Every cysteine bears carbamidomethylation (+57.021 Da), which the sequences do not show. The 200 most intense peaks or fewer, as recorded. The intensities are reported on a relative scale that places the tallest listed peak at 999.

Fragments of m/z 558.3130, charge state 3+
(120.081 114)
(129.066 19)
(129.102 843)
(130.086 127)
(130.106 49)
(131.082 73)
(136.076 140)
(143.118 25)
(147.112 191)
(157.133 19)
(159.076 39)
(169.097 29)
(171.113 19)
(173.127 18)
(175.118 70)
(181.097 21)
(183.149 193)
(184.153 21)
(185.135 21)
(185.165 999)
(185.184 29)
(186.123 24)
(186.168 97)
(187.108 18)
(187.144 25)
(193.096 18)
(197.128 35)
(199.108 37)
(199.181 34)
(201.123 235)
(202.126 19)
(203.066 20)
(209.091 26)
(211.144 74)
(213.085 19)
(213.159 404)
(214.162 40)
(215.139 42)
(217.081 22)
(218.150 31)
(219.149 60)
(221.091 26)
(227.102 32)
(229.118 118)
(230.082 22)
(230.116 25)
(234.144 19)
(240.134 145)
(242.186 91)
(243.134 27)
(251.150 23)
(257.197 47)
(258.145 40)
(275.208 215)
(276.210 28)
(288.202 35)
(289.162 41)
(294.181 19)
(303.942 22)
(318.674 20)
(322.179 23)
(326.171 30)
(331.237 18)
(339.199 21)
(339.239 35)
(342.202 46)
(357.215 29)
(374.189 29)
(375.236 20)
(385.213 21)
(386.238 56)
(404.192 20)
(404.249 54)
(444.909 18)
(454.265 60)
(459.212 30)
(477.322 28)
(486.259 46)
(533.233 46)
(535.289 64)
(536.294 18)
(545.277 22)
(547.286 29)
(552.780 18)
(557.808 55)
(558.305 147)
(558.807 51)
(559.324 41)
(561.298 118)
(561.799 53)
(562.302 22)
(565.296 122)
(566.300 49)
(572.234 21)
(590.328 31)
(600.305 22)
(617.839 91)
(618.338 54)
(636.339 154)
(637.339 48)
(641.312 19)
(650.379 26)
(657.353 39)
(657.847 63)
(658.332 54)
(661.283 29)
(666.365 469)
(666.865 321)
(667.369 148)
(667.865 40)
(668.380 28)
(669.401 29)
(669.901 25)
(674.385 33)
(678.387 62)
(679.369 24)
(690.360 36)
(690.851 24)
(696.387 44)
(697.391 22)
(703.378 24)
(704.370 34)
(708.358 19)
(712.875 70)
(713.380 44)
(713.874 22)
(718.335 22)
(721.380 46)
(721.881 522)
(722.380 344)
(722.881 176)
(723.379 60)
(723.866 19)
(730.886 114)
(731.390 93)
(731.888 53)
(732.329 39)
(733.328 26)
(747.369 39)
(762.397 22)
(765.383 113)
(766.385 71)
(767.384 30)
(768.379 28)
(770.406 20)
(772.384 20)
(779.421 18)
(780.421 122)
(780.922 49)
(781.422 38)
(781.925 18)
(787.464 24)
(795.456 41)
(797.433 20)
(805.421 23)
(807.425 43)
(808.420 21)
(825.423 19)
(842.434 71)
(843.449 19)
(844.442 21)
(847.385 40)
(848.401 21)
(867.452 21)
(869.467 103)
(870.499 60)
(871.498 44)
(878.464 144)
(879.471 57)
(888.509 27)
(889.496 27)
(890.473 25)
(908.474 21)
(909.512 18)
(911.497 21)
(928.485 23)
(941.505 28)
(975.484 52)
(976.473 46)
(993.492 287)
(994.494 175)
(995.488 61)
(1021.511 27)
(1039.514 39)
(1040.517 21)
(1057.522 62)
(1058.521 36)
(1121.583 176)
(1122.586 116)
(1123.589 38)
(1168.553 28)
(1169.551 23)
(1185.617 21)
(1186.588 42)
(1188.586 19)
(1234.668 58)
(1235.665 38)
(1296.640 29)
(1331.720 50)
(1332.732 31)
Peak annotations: y1 +K = 147.112, y2 +K = 275.208, y3 +E = 404.249, y4 +M = 535.289, y5 +T = 636.339, y5(2+) = 318.674, y6 +E = 765.383, y7 +I = 878.464, y8 +D = 993.492, y9 +K = 1121.583, y9(2+) = 561.298, y10 +L = 1234.668, y10(2+) = 617.839, y11 +P = 1331.720, y11(2+) = 666.365, y12(2+) +E = 730.886, y13(2+) +V = 780.421, b2 +IV = 213.159, b3 +E = 342.202, b7 = 795.456, y1-H2O = 129.102, y1-NH3 = 130.086, y2-H2O = 257.197, y3-H2O = 386.238, y6-H2O = 747.369, y6-H2O(2+) = 374.189, y8-H2O = 975.484, y8-NH3 = 976.473, y9-NH3(2+) = 552.780, y11-H2O(2+) = 657.353, y11-NH3(2+) = 657.847, y12-H2O(2+) = 721.881, b12-H2O(2+) = 690.851, a2 = 185.165, internal-PL-CO = 183.149, internal-EP-CO = 199.108, internal-VE-CO = 201.123, internal-EP-H2O = 209.091, internal-PL = 211.144, internal-IE-CO = 215.139, internal-EP = 227.102, internal-VE = 229.118, internal-EK-H2O = 240.134, internal-LK = 242.186, internal-IE = 243.134, internal-EK = 258.145, internal-VEP = 326.171, internal-PLK = 339.239, internal-LKD = 357.215, internal-PLKD = 454.265, internal-KDIE = 486.259, internal-PLKDIE = 696.387, y1-H2O 13C = 130.106, internal-PL-CO 13C = 184.153, a2 13C = 186.168, internal-VE-CO 13C = 202.126, b2 13C = 214.162, y2 13C = 276.210, y4 13C = 536.294, y9(2+) 13C = 561.799, y9(2+) 13C2 = 562.302, y10(2+) 13C = 618.338, y5 13C = 637.339, y11(2+) 13C = 666.865, y11(2+) 13C2 = 667.369, y11(2+) 13C3 = 667.865, internal-PLKDIE 13C = 697.391, y12-H2O(2+) 13C = 722.380, y12-H2O(2+) 13C2 = 722.881, y12-H2O(2+) 13C3 = 723.379, y12(2+) 13C = 731.390, y12(2+) 13C2 = 731.888, y6 13C = 766.385, y6 13C2 = 767.384, y13(2+) 13C = 780.922, y13(2+) 13C2 = 781.422, y13(2+) 13C3 = 781.925, y7 13C = 879.471, y8 13C = 994.494, y9 13C = 1122.586, y9 13C2 = 1123.589, y10 13C = 1235.665, y11 13C = 1332.732
Best match: IVEPLKDIETMEKK (prob. 99%)
PTMs: none
Elemental formula: C74H129N17O24S
Mass error: +3.3 ppm
Taxon: Mus musculus

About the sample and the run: The biological source of the sample is Mus musculus. Enzyme: trypsin. Acquisition: HCD on Q Exactive HF.